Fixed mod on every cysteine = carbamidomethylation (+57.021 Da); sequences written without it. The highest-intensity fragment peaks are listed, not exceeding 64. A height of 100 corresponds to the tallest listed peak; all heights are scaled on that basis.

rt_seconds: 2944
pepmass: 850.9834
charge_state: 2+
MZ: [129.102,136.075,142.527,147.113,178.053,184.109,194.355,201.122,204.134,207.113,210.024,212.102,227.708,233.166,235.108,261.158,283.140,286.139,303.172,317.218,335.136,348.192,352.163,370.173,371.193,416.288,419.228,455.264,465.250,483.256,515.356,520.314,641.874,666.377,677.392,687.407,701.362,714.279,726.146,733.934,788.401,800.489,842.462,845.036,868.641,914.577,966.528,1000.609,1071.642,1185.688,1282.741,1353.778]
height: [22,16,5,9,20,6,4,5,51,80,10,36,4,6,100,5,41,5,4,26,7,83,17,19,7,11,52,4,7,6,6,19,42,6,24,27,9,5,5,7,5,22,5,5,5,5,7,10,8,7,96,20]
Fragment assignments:
y1	147.113
y2	204.134
y3	317.218
y4	416.288
y5	515.356
y7	687.407
y8	800.489
y10	1000.609
y11	1071.642
y12	1185.688
y13	1282.741
y13²⁺	641.874
y14	1353.778
y14²⁺	677.392
y15²⁺	733.934
b2	235.108
b3	348.192
b4	419.228
b7	701.362
b8	788.401
y1-H2O	129.102
a2	207.113
p-NH3²⁺	842.462
internal-PN-CO	184.109
internal-SI	201.122
internal-PN	212.102
internal-FI-CO	233.166
internal-FI	261.158
internal-APN	283.140
internal-IGD	286.139
internal-PNAS	370.173
internal-GDVV	371.193
internal-PNASI	483.256
Putative peptide: SFIAPNASIIGDVVIGK, probability 99%
Modifications: none
Elemental formula: C78H129N19O23
Theoretical neutral mass: 1699.9509 Da
Share of listed intensity explained: 85%
Bond coverage: 14 of 16
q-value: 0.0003
Protein match: Uncharacterized protein DDB_G0288155 (DDB_G0288155, Q54JC2)

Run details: Organism: Dictyostelium discoideum. O-fucosylated proteins of Dictyostelium discoideum slugs were captured by immunoprecipitation with anti-O-Ser-fucose antibodies. Wild-type AX3 was compared with a spy knockout lacking the O-fucosyltransferase, using three biological replicates with three technical replicates each. Conditions of this sample: strain: AX3; genotype: wild type; treatment: immunoprecipitation with anti-O-Ser-fucose antibody; extract: anti-FOS immunoprecipitate. The digestion used trypsin. Instrument: Q Exactive Plus, HCD.